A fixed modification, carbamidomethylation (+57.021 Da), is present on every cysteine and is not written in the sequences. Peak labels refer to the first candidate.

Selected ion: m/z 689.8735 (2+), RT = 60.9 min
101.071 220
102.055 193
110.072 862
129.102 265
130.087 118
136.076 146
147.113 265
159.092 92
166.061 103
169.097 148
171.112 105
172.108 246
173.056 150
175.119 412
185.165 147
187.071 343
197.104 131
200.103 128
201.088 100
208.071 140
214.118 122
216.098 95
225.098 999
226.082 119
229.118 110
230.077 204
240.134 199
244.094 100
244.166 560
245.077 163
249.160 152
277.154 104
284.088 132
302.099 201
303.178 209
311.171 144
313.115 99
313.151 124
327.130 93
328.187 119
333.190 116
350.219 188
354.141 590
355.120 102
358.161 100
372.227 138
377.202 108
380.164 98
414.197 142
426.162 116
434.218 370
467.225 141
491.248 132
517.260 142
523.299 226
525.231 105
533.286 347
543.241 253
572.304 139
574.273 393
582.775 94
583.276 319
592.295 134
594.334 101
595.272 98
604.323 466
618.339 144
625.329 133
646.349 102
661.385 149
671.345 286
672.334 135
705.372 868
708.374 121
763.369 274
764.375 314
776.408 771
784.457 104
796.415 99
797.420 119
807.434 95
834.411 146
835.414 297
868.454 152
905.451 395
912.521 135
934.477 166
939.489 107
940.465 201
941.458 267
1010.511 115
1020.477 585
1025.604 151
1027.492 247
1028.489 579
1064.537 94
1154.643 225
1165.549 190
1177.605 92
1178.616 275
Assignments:
147.113 → y1 +K
244.166 → y2 +P
372.227 → y4 +GA
572.304 → y6 +AE
784.457 → y8 +LV
912.521 → y9 +Q
1025.604 → y10 +I
1154.643 → y11 +E
646.349 → y12++ +H
225.098 → b2 +SH
354.141 → b3 +E
467.225 → b4 +I
708.374 → b6 +QL
807.434 → b7 +V
1064.537 → b10 +AEG
129.102 → y1-H2O
130.087 → y1-NH3
197.104 → a2
101.071 → imm. Q
102.055 → imm. E
110.072 → imm. H
First choice: SHEIQLVAEGAPK
Confidence: secure, 99%
Other possibilities: n/a
Molecular formula: C60H99N17O20
Monoisotopic mass: 1377.7252 Da
Error: +5.2 ppm
Intensity explained: 26%
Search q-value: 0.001
Specificity: one end was not made by the enzyme
Residues the ladder does not order: A8-E9

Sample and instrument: The sample derives from Mus musculus. Experimental condition: genotype: wild type. Cleaved with trypsin. Fragmentation by HCD; spectra measured on Q Exactive Plus.